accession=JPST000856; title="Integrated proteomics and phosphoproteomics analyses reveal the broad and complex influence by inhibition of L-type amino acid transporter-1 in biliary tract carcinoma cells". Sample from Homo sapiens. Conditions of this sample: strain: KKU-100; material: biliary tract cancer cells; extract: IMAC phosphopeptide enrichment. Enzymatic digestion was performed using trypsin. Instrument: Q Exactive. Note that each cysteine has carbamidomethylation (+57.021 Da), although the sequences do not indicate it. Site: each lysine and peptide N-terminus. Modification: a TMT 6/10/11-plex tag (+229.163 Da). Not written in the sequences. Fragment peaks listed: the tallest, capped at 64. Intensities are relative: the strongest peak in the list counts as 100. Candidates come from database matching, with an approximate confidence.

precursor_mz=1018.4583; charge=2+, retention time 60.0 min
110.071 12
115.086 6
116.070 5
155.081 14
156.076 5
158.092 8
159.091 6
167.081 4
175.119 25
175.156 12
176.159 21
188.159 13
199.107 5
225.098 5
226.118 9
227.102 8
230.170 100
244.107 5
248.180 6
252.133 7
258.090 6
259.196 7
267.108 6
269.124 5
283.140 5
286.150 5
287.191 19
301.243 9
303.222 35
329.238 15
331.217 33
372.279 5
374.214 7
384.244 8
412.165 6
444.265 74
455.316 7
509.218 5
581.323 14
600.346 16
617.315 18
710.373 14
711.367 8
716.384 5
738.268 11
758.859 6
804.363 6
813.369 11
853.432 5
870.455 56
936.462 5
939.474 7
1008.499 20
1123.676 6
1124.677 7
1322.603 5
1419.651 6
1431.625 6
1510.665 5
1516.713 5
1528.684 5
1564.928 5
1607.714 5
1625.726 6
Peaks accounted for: whole tag = 230.170 | y8 = 870.455 | a1 = 303.222 | b1 = 331.217 | y1 = 175.119 | y5 = 617.315 | y1-NH3 = 158.092 | y3 = 374.214 | y9-H3PO4 = 939.474 | int(PPG) = 252.133 | imm(W) = 159.091 | int(PGPC) = 412.165 | y15-H3PO4 2+ = 804.363 | y6 = 716.384 | int(PPGPC) = 509.218 | y8-NH3 = 853.432 | y14-H3PO4 = 1510.665 | y2-NH3 = 286.150 | y15-H3PO4 = 1607.714
Possible peptides:
1. TPPGPCCS[Phospho]PGVGWAQR, 75%
2. T[Phospho]PPGPCCSPGVGWAQR, 25%
Too few site-determining ions to place the modification firmly.
Protein match: Cytoplasmic tRNA 2-thiolation protein 2 (CTU2, Q2VPK5)
Protein's organism: Homo sapiens
Neutral mass: 2034.902 Da